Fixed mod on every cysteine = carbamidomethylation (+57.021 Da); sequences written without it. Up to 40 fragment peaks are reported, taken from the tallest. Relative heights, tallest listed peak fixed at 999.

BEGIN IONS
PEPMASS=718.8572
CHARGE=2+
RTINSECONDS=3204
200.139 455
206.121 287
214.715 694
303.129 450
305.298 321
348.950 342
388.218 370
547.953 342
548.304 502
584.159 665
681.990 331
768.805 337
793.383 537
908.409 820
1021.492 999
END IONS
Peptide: STNILDNMGK[Acetyl]SSK, probability 85%
Modifications: acetylation on K10
Elemental formula: C58H101N17O23S
Calculated monoisotopic mass: 1435.6977 Da
Precursor mass error: +1.5 ppm
Bond coverage: 5 of 12
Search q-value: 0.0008
Organism: Homo sapiens
Order not shown by the fragments: S1-N3, N7-M8, G9-K13
Fragment assignments: 1021.492 = y9; 908.409 = y8; 793.383 = y7; 548.304 = y5; 303.129 = b3

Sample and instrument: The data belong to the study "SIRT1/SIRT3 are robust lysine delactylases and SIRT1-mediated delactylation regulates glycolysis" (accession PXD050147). Taxonomy: Homo sapiens. The digestion used trypsin. Instrument: Q Exactive HF (fragmentation by HCD).